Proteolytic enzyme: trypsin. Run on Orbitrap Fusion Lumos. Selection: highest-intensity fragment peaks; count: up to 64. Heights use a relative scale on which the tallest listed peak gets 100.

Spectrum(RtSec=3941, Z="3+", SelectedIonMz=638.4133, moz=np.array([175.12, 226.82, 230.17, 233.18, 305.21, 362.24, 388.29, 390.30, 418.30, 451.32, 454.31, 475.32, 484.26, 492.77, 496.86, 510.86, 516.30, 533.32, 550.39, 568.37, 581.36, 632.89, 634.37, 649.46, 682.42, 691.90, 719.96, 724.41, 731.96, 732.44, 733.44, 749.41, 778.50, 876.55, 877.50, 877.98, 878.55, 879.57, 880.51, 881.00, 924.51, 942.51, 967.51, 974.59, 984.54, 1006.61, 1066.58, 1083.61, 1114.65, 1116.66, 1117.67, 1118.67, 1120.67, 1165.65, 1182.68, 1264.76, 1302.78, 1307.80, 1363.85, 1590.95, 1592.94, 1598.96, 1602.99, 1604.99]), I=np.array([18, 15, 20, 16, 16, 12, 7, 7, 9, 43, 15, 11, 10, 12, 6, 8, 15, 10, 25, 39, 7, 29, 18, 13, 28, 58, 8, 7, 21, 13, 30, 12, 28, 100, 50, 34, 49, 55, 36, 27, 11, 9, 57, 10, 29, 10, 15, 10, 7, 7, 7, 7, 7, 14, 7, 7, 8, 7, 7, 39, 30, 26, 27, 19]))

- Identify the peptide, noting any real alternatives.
  [TMTpro]-GIK[TMTpro]IDEVVK[TMTpro]
Conf.: 0.99

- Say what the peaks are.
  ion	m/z
cleaved tag	305.21
b1	362.24
y1	451.32
b3^2	454.31
b2	475.32
b4^2	510.86
y2	550.39
b5^2	568.37
b6^2	632.89
y3	649.46
b7^2	682.42
y7^2	719.96
b8^2	731.96
y4	778.50
y6	1006.61
b6	1264.76
b7	1363.85
Probably mixed in: [TMTpro]-LDTVVVPTNRPMIR, 3+, precursor 639.04. Ions: y1 175.12, y4 516.30, b2 533.32, b3 634.37, b4 733.44, y8 984.54, y9 1083.61, y10 1182.68